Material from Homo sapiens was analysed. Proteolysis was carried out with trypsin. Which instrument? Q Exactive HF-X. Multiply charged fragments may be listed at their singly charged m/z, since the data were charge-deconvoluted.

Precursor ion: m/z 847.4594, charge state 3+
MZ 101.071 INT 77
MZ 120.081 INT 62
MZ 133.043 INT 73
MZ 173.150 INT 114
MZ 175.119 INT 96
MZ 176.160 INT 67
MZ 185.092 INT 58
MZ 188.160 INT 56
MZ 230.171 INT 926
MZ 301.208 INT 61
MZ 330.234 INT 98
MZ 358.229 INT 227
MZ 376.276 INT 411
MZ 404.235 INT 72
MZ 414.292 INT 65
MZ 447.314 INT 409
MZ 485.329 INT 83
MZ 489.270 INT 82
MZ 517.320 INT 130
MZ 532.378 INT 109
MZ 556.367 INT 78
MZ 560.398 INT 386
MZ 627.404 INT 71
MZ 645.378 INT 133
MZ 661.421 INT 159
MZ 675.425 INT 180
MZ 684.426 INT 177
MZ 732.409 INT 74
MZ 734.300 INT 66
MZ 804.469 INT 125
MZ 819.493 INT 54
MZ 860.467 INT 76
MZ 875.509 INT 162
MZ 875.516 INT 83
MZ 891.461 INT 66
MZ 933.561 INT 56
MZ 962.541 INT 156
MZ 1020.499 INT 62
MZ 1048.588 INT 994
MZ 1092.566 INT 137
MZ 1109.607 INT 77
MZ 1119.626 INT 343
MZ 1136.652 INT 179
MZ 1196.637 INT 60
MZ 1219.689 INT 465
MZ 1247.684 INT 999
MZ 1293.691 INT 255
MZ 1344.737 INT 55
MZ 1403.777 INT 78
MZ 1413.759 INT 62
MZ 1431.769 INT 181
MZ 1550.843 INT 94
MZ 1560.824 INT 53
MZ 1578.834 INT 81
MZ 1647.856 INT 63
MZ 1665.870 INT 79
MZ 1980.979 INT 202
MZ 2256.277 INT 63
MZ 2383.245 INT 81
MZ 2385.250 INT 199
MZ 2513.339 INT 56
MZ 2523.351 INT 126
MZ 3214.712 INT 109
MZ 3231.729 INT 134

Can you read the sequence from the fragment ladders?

The precursor sits at m/z 847.4594 with charge 3+, so the neutral mass is 2539.356 Da.

y ions: C-terminus first, starting mass water plus a proton (19.018):
y1 376.276: +357.258 = K(+229.16)
y2 447.314: +71.038 = A
y3 560.398: +113.084 = L/I
y4 675.425: +115.027 = D
y5 804.469: +129.044 = E
y6 875.509: +71.040 = A
y7 962.541: +87.032 = S
y8 1109.607: +147.066 = F
y9 1196.637: +87.030 = S
y10 1293.691: +97.054 = P
Gap between the last y ion and the whole peptide (MH+): 1246.67 = a gap that this step does not resolve

In the b series, reading runs from the N-terminus and begins at a proton (1.007):
b1 358.229: +357.222 = Q with the terminal +229.16
b2 489.270: +131.041 = M
b4 933.561: +444.291 = a gap that may be K(+229.16) + S (this step gives no order)
b5 1048.588: +115.027 = D
b6 1119.626: +71.038 = A
b7 1247.684: +128.058 = Q
b8 1344.737: +97.053 = P
b9 1431.769: +87.032 = S
b10 1578.834: +147.065 = F
b11 1665.870: +87.036 = S
b 1980.979: +315.109 = a gap that may be E + W (this step gives no order)
Final b -> MH+ less water: 541.37 = a gap that this step does not resolve

Combined: [TMT6plex]-QM[444.291]DAQPSFSAEDLAK[TMT6plex]. These steps give only the mass of each gap. L = Leu or Ile.

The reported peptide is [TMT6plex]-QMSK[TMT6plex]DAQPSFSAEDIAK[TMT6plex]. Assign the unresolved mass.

444.291: SK[TMT6plex], 444.290 by calculation
Calculated mass 2539.356 Da; observed 2539.356 Da.

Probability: 0.99
Assigned peaks:
- imm(Q), 101.071
- imm(F), 120.081
- PS internal, 185.092
- intact tag, 230.171
- a_1, 330.234
- b_1, 358.229
- y_1, 376.276
- y_2, 447.314
- b_2, 489.270
- y_3, 560.398
- y_4, 675.425
- y_5, 804.469
- y_6, 875.509
- b_4, 933.561
- y_7, 962.541
- b_5, 1048.588
- y_8, 1109.607
- b_6, 1119.626
- y_9, 1196.637
- a_7, 1219.689
- b_7, 1247.684
- y_10, 1293.691
- b_8, 1344.737
- a_9, 1403.777
- b_9-H2O, 1413.759
- b_9, 1431.769
- a_10, 1550.843
- b_10-H2O, 1560.824
- b_10, 1578.834
- b_11-H2O, 1647.856
- b_11, 1665.870
- b_14, 1980.979